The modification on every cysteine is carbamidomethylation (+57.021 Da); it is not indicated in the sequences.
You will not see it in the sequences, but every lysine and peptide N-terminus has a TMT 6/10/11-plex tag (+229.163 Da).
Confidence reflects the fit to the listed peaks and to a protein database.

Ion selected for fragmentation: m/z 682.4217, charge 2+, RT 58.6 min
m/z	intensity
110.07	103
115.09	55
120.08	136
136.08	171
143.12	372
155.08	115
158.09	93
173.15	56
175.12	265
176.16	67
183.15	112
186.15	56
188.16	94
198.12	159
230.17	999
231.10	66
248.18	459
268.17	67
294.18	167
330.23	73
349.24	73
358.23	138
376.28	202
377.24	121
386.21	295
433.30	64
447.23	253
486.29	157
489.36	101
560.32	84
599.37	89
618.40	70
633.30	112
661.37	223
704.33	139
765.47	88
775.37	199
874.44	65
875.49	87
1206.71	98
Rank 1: QQLFELK
Conf.: firm, 99%
Other possibilities: n/a
Backbone bonds with an ion: 6 of 6 | Measured neutral mass: 1362.829 Da | Order not fixed by the main ion series: none
Fragment matches: 376.28 y1, 489.36 y2, 618.40 y3, 765.47 y4, 358.23 b1, 486.29 b2, 599.37 b3, 875.49 b5, 330.23 a1, 120.08 imm(F), 230.17 whole tag

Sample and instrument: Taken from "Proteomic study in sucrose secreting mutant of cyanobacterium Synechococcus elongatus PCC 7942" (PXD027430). The sample was prepared from Synechococcus elongatus PCC 7942 = FACHB-805. Digestion protease: trypsin. The experiment used Q Exactive HF as its mass spectrometer.